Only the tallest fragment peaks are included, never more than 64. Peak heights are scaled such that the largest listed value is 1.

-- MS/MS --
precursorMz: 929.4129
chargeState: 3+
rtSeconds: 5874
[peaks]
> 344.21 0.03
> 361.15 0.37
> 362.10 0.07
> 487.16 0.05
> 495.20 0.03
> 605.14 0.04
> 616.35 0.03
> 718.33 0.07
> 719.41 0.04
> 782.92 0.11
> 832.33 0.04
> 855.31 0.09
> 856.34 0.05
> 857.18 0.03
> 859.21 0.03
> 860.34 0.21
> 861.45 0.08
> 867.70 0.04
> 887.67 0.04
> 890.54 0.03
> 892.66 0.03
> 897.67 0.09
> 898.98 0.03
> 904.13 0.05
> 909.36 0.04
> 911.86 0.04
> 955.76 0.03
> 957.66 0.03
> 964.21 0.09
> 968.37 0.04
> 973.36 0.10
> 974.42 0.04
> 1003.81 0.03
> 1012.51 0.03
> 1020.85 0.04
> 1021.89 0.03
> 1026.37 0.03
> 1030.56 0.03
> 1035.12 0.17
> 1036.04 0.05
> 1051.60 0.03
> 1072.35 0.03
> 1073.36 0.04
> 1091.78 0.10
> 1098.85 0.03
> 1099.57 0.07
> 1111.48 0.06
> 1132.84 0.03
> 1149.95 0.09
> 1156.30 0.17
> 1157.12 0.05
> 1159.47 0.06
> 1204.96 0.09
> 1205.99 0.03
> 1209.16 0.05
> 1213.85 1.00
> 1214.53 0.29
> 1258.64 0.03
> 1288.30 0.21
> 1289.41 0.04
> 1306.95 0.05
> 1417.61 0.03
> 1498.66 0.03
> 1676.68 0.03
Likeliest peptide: [TMT6plex]-GAEEEDLGEEEEEGQAHLEDWR, probability 0.99
PTMs: a TMT 6/10/11-plex tag on the N-terminus
Chemical formula: C113[13C]4H173N30[15N]O48
Matched intensity: 62%
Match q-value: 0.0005
Protein: Capping protein-inhibiting regulator of actin dynamics (CRACD, Q6ZU35)
Residues: 395-416
Residues the ladder does not order: G1-E3, E5-D6, G14-A16, W21-R22
Marked peaks: 361.15: y2, 605.14: y4, 718.33: y5, 855.31: y6, 1111.48: y9, 1498.66: y12, 964.21: y16^2+, 487.16: b3, 616.35: b4, 860.34: b6, 973.36: b7, 1030.56: b8, 1159.47: b9, 1417.61: b11, 1035.12: b17^2+, 1091.78: b18^2+, 1156.30: b19^2+, 1213.85: b20^2+, 344.21: y2-17, 909.36: y7-17, 832.33: a6, 1204.96: b20-17^2+ or b20-18^2+, 362.10: y2 M+1, 719.41: y5 M+1, 856.34: y6 M+1, 861.45: b6 M+1, 974.42: b7 M+1

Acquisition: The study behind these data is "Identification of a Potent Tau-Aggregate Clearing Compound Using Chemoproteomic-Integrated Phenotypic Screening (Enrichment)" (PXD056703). Sampled organism(s): Homo sapiens. Sample conditions: strain: SH-SY5Y; material: cell lysate; extract: streptavidin enrichment of probe-labelled proteins. The protease here was trypsin. Mass spectrometer Orbitrap Fusion Lumos, fragmentation CID. Fragment m/z values are accurate only to about 0.5.